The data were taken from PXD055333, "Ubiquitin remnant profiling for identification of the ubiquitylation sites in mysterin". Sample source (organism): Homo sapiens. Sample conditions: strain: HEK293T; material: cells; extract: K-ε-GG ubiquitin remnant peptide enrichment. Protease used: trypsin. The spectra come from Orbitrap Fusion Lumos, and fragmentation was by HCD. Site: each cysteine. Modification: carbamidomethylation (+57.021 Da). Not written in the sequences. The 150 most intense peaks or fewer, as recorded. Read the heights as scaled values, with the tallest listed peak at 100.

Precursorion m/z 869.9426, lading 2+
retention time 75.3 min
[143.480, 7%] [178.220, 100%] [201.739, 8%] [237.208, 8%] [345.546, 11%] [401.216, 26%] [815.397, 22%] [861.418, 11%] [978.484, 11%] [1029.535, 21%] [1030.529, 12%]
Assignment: [Gln->pyro-Glu]-QELNK[GG]TIWEVPER
Est. probability: 90%
Theoretical neutral mass: 1737.8686 Da
Bonds covered: 3 of 12
Protein: Mitogen-activated protein kinase 14 (MAPK14, Q16539)
Residues: 11-23
Protein's organism: Homo sapiens
Residues the ladder does not order: Q1-K5, T6-I7, W8-V10, P11-R13
Explained peaks: y(3) = 401.216; y(6) = 815.397; precursor-NH3++ = 861.418; y(8) = 1029.535